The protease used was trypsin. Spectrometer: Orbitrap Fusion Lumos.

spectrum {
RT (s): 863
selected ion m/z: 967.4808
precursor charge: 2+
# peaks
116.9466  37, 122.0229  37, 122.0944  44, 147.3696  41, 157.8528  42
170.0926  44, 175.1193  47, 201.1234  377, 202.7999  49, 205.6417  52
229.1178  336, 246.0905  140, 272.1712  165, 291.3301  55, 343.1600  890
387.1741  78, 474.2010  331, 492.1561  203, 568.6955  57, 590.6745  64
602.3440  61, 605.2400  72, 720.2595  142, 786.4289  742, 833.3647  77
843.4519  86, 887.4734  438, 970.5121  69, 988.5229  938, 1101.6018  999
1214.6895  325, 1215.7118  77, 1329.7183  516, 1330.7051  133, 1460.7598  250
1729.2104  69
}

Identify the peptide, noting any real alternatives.
DINMMDILTTPSMAKPR
How sure: very strong, 99%
Also possible: none found

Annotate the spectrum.
175.1193 (y1); 272.1712 (y2); 602.3440 (y5); 786.4289 (y7); 887.4734 (y8); 988.5229 (y9); 1101.6018 (y10); 1214.6895 (y11); 1329.7183 (y12); 1460.7598 (y13); 229.1178 (b2); 343.1600 (b3); 474.2010 (b4); 605.2400 (b5); 970.5121 (y9-H2O); 201.1234 (a2); 246.0905 (internal NM); 492.1561 (internal NMMD)

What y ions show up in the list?
y1, y2, y5, y7, y8, y9, y10, y11, y12 and y13.

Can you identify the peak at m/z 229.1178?
At m/z 229.1178: b2, corresponding to the first 2 residues (DI), charge 1+.